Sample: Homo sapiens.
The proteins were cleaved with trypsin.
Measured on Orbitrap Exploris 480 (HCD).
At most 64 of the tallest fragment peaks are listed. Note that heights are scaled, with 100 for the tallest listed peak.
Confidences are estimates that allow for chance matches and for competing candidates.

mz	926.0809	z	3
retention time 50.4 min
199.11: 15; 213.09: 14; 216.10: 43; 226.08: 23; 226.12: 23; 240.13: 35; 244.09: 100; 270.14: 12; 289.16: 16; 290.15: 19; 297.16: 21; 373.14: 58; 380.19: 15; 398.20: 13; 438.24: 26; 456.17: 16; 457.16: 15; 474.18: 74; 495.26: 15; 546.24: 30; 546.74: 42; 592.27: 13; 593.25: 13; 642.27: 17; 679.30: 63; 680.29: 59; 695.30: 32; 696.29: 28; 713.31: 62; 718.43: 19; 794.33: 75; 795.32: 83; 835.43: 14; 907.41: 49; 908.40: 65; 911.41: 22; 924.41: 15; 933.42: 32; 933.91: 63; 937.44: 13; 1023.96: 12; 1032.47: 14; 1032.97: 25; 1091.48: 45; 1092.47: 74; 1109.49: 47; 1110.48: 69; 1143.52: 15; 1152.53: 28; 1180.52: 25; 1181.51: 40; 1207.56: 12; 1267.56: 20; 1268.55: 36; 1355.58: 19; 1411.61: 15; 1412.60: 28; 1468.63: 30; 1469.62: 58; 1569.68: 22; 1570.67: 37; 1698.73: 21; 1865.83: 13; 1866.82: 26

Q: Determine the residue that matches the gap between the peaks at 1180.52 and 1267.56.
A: The separation is 87.04, consistent with serine (S) at residue mass 87.03.

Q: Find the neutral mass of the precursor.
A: 2775.221 Da. Working: subtract the proton mass 1.00728 from the m/z, then multiply by 3.

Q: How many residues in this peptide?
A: Peptide length = 28 residues.

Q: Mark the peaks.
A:
289.16: y2 +NR
592.27: y5 +SSE
679.30: y6 +S
794.33: y7 +D
907.41: y8 +L
1109.49: y9 +W[Oxidation]
1180.52: y10 +A
1267.56: y11 +S
1411.61: y13 +GS
1468.63: y14 +G
1569.68: y15 +T
1865.83: y19
933.42: y19(2+)
1032.47: y21(2+) +PT
244.09: b2 +NE
373.14: b3 +E
474.18: b4 +T
642.27: b6 +PA
713.31: b7 +A
911.41: b9 +PT
1207.56: b13
1091.48: y9-H2O
1092.47: y9-NH3
546.24: y9-H2O(2+)
546.74: y9-NH3(2+)
924.41: y19-H2O(2+)
1023.96: y21-NH3(2+)
1143.52: y24-NH3(2+)
226.08: b2-H2O
456.17: b4-H2O
457.16: b4-NH3
695.30: b7-H2O
696.29: b7-NH3
216.10: a2
199.11: TP internal
226.12: PAG internal
240.13: PAA internal
270.14: TPA internal
297.16: PAGA internal
398.20: PAGAT internal
438.24: PAAPT internal
495.26: PTPAGA internal
933.91: y19(2+)+i
1032.97: y21(2+)+i
1866.82: y19+i

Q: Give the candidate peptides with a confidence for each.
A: NEETPAAPTPAGATGGSSAW[Oxidation]LDSSSENR (fairly confident)